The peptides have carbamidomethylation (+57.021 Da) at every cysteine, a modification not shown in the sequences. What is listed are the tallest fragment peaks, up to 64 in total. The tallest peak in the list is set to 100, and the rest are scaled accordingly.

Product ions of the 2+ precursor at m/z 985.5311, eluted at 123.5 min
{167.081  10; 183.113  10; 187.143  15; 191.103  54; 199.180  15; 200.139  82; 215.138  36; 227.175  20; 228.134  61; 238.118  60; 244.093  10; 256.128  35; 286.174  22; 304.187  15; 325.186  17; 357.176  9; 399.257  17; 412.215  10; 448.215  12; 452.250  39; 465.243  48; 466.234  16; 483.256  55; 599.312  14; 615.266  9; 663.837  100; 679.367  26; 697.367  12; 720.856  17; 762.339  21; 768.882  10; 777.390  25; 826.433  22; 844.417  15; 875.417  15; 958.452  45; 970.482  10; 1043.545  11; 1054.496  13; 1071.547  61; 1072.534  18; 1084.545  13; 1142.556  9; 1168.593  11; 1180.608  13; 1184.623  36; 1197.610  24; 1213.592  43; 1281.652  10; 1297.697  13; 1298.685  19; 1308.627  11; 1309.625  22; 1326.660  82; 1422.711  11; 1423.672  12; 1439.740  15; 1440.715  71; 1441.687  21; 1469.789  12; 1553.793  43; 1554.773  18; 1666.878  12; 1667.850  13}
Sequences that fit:
1. NLPSAPVFGNSIENILLTA - 99%
Modified residues: none
Error: -2.2 ppm
Share of listed intensity explained: 61%
Bond coverage: 13 of 18
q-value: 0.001
Source protein: Sucrase-isomaltase, intestinal (Mgam, A0A571BF69)
Protein positions: 131-149
Measured neutral mass: 1969.048 Da
Peptide ends: one end was not made by the enzyme
Residues whose order the peaks leave open: N1-L2, P6-V7, G9-S11, T18-A19
Explained peaks: 191.10 -> y2; 304.19 -> y3; 228.13 -> b2; 325.19 -> b3; 412.22 -> b4; 483.26 -> b5; 679.37 -> b7; 826.43 -> b8; 1084.55 -> b11; 1197.61 -> b12; 1326.66 -> b13; 1440.72 -> b14; 1553.79 -> b15; 1666.88 -> b16; 286.17 -> y3-H2O; 399.26 -> y4-H2O; 1469.79 -> y14-H2O; 465.24 -> b5-H2O; 466.23 -> b5-NH3; 1180.61 -> b12-NH3; 1309.63 -> b13-NH3; 1422.71 -> b14-H2O; 1423.67 -> b14-NH3; 200.14 -> a2; 187.14 -> LT-CO internal; 199.18 -> IL-CO internal; 215.14 -> LT internal; 227.18 -> IL internal; 238.12 -> PSA-H2O internal; 244.09 -> EN internal; 256.13 -> PSA internal; 357.18 -> IEN internal; 452.25 -> PSAPV internal

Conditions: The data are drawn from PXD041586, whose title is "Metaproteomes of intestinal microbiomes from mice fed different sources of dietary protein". Conditions of this sample: strain: C57BL/6J; material: feces; treatment: 20% casein protein diet. Protease: trypsin. MS instrument: Q Exactive HF | fragmentation: HCD.